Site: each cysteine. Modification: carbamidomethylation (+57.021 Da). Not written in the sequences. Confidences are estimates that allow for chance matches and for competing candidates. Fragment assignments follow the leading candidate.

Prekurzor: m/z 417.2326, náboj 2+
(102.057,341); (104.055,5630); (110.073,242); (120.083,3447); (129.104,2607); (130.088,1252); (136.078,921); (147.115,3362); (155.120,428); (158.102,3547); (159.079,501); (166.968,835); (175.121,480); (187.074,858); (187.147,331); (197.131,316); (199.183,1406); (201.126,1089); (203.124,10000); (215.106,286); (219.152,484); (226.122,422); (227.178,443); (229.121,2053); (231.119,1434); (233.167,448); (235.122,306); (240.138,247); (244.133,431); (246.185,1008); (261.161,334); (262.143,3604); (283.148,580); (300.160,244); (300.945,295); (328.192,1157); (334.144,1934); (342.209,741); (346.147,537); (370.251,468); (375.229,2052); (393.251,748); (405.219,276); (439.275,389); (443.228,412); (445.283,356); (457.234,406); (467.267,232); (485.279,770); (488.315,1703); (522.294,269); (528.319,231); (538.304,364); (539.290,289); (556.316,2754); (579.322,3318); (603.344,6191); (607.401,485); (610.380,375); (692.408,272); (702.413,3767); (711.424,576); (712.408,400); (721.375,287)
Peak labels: 147.115 -> y(1), 262.143 -> y(2), 375.229 -> y(3), 488.315 -> y(4), 603.344 -> y(5), 702.413 -> y(6), 231.119 -> b(2), 346.147 -> b(3), 129.104 -> y(1)-H2O, 130.088 -> y(1)-NH3, 244.133 -> y(2)-H2O, 203.124 -> a(2), 199.183 -> int(LL-CO), 201.126 -> int(DL-CO), 215.106 -> int(VD), 227.178 -> int(LL), 229.121 -> int(DL), 328.192 -> int(VDL), 342.209 -> int(DLL), 457.234 -> int(DLLD), 104.055 -> immonium M
Leading candidate: MVDLLDK
Confidence: 0.99
Molecular formula: C36H64N8O12S
Calculated monoisotopic mass: 832.4364 Da
Precursor error: +17.0 ppm
Cleavages seen: 6 of 6
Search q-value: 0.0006
Order taken from the database: none
Looks chimeric with: KQIDALGEFVK (3+, m/z 416.58): 246.185 -> y(2), 370.251 -> b(3), 485.279 -> b(4), 556.316 -> b(5), 579.322 -> y(5), 692.408 -> y(6)

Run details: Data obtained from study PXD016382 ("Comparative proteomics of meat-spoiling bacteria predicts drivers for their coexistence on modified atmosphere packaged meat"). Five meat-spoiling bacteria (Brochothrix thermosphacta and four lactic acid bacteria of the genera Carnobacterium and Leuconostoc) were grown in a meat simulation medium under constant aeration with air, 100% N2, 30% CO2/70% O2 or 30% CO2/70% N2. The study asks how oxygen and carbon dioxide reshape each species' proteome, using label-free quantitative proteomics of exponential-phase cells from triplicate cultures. Recorded for this sample: material: bacterial cells; medium: meat simulation medium; time: exponential growth phase. The protease here was trypsin. Instrument: Q Exactive HF-X, HCD.